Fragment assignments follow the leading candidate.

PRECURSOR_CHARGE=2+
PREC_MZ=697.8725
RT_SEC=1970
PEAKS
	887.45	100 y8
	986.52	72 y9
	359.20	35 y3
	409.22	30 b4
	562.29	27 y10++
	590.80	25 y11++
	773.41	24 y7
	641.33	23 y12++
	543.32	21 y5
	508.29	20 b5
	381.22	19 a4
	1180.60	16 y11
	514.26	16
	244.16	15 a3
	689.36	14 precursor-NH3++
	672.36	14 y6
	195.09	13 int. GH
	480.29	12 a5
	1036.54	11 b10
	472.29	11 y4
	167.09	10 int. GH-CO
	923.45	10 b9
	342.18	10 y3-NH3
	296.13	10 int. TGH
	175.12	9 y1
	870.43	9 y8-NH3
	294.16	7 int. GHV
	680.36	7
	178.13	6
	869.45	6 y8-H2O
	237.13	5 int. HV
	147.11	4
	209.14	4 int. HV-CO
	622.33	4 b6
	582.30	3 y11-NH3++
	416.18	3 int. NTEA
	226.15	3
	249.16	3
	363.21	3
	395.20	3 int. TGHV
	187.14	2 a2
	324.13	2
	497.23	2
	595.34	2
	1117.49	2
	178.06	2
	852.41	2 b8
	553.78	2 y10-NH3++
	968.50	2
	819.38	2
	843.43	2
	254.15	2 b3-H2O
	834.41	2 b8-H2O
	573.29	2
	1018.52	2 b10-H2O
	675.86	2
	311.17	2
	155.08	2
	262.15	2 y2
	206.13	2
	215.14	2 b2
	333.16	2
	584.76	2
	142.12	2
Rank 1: LTGHVNTEALPSR
P(correct): 0.99
Other candidates: n/a
Intensity explained: 89% | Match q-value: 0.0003 | Observed mass: 1393.730 Da

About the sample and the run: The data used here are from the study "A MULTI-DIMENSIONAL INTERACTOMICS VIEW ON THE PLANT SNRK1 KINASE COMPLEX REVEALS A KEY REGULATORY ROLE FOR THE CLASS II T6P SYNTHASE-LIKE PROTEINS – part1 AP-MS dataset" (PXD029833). Organism(s): Arabidopsis thaliana. Proteins were digested with trypsin.